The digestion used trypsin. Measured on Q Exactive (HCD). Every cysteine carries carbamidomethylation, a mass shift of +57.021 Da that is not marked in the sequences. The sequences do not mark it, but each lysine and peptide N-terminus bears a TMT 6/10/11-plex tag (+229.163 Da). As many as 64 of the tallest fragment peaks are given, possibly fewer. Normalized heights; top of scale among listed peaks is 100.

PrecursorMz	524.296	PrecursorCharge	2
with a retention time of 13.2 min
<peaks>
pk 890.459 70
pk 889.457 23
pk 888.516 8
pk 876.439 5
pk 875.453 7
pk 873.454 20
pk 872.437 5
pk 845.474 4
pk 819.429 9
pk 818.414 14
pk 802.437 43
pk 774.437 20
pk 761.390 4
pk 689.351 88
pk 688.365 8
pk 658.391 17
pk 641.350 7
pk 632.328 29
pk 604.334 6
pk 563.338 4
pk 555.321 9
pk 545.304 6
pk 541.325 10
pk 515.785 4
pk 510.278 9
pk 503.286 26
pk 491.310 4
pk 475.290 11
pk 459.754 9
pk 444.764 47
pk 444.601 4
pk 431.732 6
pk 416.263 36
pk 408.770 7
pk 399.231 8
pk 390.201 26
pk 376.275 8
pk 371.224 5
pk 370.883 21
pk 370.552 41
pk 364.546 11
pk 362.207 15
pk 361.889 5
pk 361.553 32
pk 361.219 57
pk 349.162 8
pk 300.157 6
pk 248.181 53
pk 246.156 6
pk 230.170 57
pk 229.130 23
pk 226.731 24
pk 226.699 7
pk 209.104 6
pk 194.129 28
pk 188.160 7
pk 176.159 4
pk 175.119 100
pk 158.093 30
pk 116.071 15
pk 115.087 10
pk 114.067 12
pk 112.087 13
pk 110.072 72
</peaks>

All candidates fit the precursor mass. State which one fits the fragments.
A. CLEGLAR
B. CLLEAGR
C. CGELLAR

The answer is A.

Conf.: 90%
Peak labels:
mz,ion
112.09,imm. R-NH3
158.09,y(1)-NH3
175.12,y(1)
229.13,y(2)-NH3
230.17,intact tag
246.16,y(2)
300.16,int. LEG
362.21,a(1)
390.20,b(1)
399.23,y(4)-NH3
416.26,y(4)
475.29,a(2)
503.29,b(2)
515.79,p-NH3++
545.30,y(5)
604.33,a(3)
632.33,b(3)
658.39,y(6)
689.35,b(4)
774.44,a(5)
802.44,b(5)